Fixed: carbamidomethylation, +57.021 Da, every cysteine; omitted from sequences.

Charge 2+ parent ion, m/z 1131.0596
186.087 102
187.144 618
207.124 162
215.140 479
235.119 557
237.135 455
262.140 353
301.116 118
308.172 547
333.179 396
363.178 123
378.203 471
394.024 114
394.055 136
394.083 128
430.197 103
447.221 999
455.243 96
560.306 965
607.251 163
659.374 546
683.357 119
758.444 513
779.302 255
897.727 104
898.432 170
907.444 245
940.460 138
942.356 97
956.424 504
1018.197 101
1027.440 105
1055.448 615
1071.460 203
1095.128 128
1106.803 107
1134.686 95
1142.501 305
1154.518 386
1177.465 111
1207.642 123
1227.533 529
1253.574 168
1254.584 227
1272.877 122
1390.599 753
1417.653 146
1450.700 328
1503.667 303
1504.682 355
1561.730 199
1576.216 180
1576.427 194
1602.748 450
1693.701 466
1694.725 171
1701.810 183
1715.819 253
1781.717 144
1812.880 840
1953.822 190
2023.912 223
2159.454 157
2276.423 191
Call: TIYAPHQEN[Deamidated]GDYIVVINADK - 70%
Assigned peaks:
mz,ion
186.087,int(NA)
187.144,a(2)
207.124,int(PH-CO)
215.140,b(2)
235.119,int(PH)
262.140,y(2)
301.116,int(NAD)
333.179,y(3)
363.178,int(PHQ)
378.203,b(3)
430.197,y(4)-NH3
447.221,y(4)
560.306,y(5)
607.251,int(PHQEN[Deamidated])
659.374,y(6)
683.357,b(6)
758.444,y(7)
898.432,y(16)-NH3^2+
940.460,b(8)
1227.533,b(11)
1390.599,b(12)
1450.700,y(13)
1503.667,b(13)
1504.682,b(13) M+1
1561.730,y(14)-NH3
1602.748,b(14)
1701.810,b(15)
1715.819,y(15)
1812.880,y(16)

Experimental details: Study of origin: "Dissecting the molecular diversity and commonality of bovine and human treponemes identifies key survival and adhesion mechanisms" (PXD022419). Experimental condition: organism: Treponema phagedenis; material: cell pellet. Protein digestion was performed with trypsin. Acquisition instrument: Q Exactive.